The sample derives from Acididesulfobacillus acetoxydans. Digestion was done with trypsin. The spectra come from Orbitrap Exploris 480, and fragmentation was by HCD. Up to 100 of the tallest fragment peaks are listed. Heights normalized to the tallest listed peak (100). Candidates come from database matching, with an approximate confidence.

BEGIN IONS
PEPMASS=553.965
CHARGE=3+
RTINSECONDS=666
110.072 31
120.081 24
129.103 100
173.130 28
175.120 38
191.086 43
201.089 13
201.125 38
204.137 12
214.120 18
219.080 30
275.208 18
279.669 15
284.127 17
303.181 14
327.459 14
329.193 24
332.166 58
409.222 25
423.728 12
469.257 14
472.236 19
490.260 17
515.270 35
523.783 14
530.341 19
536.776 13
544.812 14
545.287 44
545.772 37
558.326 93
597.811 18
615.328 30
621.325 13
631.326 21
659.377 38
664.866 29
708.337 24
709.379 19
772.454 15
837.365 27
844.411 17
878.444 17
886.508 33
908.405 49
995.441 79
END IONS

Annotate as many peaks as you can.
275.208  y2
558.326  y5
279.669  y5²⁺
659.377  y6
772.454  y7
886.508  y8
615.328  y12²⁺
664.866  y13²⁺
219.080  b2
332.166  b3
129.103  y1-H2O
191.086  a2
284.127  PAD internal

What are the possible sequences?
M(ox)AIVGQSANLTPADKK
Reliability: almost certain, 99%